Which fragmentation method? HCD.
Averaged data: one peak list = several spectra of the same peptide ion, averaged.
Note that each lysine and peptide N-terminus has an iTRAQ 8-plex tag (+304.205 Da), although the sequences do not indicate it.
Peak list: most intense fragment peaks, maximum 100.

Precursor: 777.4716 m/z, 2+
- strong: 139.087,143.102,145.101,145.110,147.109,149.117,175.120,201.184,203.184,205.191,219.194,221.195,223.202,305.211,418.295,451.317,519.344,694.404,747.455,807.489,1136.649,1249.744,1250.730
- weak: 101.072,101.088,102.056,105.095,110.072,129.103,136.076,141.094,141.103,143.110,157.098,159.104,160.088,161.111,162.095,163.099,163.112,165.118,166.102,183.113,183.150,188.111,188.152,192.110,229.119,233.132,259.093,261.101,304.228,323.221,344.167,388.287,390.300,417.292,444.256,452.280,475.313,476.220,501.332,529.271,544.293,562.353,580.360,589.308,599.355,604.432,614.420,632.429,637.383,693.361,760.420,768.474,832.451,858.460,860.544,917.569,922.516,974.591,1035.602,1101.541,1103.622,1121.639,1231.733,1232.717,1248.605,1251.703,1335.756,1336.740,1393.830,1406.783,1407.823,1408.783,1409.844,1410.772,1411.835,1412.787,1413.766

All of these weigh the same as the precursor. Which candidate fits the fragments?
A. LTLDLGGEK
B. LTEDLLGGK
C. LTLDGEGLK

LTLDLGGEK, listed as A.

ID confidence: 99%
Identified fragments: y1+ at 451.317, y2+ at 580.360, y3+ at 637.383, y4+ at 694.404, y5+ at 807.489, y6+ at 922.516, y7+ at 1035.602, y8+ at 1136.649, b1+ at 418.295, b2+ at 519.344, b3+ at 632.429, b4+ at 747.455, b5+ at 860.544, b6+ at 917.569, b7+ at 974.591, b8+ at 1103.622, y2-H2O+ at 562.353, b2-H2O+ at 501.332, b3-H2O+ at 614.420, a1+ at 390.300, a3+ at 604.432, prec-H2O++ at 768.474, imm(E) at 102.056, whole tag at 305.211